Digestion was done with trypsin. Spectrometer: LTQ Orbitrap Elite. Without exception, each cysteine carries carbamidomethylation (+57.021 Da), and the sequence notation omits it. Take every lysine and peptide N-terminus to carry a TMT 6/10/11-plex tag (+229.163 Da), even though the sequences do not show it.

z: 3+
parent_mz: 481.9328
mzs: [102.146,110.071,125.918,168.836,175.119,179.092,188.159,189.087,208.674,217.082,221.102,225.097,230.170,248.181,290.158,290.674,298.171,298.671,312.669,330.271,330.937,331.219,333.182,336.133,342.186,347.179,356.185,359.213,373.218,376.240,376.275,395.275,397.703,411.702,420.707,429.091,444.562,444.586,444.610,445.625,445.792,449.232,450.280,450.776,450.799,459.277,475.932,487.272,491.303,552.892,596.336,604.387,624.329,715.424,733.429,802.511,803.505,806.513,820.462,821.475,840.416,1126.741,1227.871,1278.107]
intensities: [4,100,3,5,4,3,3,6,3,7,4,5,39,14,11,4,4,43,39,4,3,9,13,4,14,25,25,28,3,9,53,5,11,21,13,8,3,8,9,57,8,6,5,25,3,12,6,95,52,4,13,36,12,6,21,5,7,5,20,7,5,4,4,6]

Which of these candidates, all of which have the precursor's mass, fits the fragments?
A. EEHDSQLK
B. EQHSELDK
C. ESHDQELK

Answer: B

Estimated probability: 99%
Assigned peaks:
110.071  Imm-H
189.087  int SE-CO
217.082  int SE
225.097  int HS
230.170  intact tag
312.669  b3(2+)
331.219  a1
347.179  b4-H2O(2+)
356.185  b4(2+)
359.213  b1
376.275  y1
411.702  b5-H2O(2+)
420.707  b5(2+)
459.277  a2
475.932  prec-H2O(3+)
487.272  b2
491.303  y2
596.336  a3
604.387  y3
624.329  b3
715.424  y4-H2O
733.429  y4
820.462  y5